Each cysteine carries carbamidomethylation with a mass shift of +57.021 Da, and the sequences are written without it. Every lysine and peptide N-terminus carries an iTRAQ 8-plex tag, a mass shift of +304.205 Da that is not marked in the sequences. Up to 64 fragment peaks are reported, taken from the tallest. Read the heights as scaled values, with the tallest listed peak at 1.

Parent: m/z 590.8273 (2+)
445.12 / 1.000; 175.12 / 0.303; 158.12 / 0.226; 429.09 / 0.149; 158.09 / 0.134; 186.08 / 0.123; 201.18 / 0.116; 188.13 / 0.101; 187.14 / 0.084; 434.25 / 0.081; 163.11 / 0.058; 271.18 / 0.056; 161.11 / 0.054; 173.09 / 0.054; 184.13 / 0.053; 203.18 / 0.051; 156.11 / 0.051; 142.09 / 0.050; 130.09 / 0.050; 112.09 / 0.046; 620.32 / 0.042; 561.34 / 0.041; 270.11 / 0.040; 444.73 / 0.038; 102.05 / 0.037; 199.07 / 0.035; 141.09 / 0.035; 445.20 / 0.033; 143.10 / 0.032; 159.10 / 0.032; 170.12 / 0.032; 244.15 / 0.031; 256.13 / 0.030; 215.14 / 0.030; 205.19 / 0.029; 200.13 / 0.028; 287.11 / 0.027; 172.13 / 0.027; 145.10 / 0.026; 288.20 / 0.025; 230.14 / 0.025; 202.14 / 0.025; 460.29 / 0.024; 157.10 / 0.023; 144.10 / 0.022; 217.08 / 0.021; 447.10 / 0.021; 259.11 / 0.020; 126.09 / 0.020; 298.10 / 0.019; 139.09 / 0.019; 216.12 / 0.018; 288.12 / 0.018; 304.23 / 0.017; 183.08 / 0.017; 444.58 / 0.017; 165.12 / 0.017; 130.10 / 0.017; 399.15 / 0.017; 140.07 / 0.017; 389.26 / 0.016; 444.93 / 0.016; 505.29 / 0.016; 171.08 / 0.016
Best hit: EADTATLR (very strong)
Formula: C42[13C]7H85N14[15N]O18; Theoretical neutral mass: 1179.6402 Da; Share of listed intensity explained: 21%; Bond coverage: 7 of 7; Protein match: Nesprin-2 (Syne2, A0A8I5ZNW6); Position in protein: 5018-5025; Neutral mass: 1179.640 Da
Fragment matches: y1 at 175.12, y2 at 288.20, y3 at 389.26, y4 at 460.29, y5 at 561.34, b1 at 434.25, b2 at 505.29, b3 at 620.32, y1-NH3 at 158.09, y2-NH3 at 271.18, E immonium at 102.05, R-NH3 immonium at 112.09

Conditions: The sample derives from Rattus rattus. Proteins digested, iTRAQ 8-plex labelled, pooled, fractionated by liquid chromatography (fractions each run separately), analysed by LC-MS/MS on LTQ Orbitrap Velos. The sample: material: INS-1E insulinoma cells; strain: INS-1E. Proteins were subjected to digestion with trypsin. Mass spectrometer LTQ Orbitrap Velos, fragmentation HCD.